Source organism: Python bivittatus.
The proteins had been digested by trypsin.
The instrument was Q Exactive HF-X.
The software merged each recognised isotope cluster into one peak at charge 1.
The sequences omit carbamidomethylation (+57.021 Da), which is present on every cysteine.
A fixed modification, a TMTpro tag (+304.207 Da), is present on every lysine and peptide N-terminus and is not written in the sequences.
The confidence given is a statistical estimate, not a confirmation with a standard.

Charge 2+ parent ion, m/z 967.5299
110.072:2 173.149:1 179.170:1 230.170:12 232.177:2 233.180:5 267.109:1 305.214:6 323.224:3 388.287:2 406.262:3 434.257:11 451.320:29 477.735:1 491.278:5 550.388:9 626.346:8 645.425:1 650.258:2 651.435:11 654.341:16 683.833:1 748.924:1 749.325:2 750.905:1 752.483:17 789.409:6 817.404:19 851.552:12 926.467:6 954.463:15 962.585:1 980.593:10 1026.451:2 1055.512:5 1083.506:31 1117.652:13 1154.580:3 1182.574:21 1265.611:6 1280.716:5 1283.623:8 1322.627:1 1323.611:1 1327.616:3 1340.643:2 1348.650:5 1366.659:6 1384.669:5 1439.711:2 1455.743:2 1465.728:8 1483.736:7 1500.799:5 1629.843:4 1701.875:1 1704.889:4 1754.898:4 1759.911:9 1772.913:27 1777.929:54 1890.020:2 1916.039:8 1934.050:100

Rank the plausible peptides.
EGYYHEVTTVK
ID confidence: 99%

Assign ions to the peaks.
ion	m/z
H immonium	110.072
int HE	267.109
tag ion	305.214
a1	406.262
b1	434.257
y1	451.320
b5^2	477.735
b2	491.278
y2	550.388
a3	626.346
y3	651.435
b3	654.341
b9-18^2	683.833
y10^2	750.905
y4	752.483
a4	789.409
b4	817.404
y5	851.552
a5	926.467
b5	954.463
y6-18	962.585
y6	980.593
a6	1055.512
b6	1083.506
y7	1117.652
a7	1154.580
b7	1182.574
b8-18	1265.611
y8	1280.716
b8	1283.623
b9-18	1366.659
b9	1384.669
a10	1455.743
b10-18	1465.728
b10	1483.736
y10	1500.799
precursor	1934.050

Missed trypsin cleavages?
Zero.